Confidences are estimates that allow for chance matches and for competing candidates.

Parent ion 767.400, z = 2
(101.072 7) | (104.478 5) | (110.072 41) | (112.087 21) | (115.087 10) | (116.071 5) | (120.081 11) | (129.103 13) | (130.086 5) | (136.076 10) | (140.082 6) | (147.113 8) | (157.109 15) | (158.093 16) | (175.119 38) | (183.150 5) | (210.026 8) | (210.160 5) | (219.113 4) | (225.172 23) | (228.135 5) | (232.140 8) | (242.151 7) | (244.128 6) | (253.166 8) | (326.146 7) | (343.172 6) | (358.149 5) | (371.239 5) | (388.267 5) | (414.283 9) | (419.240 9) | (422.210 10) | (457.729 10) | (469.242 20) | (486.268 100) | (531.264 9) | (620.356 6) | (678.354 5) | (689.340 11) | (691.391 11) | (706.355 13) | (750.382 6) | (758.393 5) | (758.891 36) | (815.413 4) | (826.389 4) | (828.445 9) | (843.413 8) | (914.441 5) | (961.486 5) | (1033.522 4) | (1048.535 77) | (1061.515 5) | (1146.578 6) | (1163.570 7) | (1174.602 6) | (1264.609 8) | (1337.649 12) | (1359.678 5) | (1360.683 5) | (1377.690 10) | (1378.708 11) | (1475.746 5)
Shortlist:
1) RLTDGYHAFLQGR [99%]
Modified residues: none | Chemical formula: C68H104N22O19 | Monoisotopic mass: 1532.7848 Da | Matched intensity: 77% | Bonds covered: 11 of 12 | Protein match: Carbonic anhydrase (cah_1, A0ABR4RKQ0) | Location: 5-17 | Protein's organism: Bordetella bronchiseptica | Measured neutral mass: 1532.785 Da | Residues whose order the peaks leave open: G5-Y6
Ions assigned:
y1+	175.119
y2+	232.140
y5+	620.356
y6+	691.391
y7+	828.445
y9+	1048.535
y10+	1163.570
y11+	1264.609
y12+	1377.690
y12++	689.340
b3+	371.239
b4+	486.268
b6+	706.355
b7+	843.413
b7++	422.210
b8+	914.441
b8++	457.729
b9+	1061.515
b9++	531.264
b10+	1174.602
b12+	1359.678
y1-H2O+	157.109
y1-NH3+	158.093
y3-NH3+	343.172
y12-NH3+	1360.683
b2-NH3+	253.166
b4-NH3+	469.242
b7-NH3+	826.389
a6+	678.354
a7+	815.413
a9+	1033.522
precursor-H2O++	758.393
precursor-NH3++	758.891
int AF	219.113
int LQ	242.151
int GYH	358.149
immonium Q	101.072
immonium H	110.072
immonium R-NH3	112.087
immonium F	120.081
immonium Y	136.076

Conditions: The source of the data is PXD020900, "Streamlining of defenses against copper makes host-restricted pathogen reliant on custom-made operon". Organism(s): Bordetella bronchiseptica. Sample details: material: cells; medium: Stainer-Scholte medium. Digested with trypsin. MS/MS acquired on Q Exactive.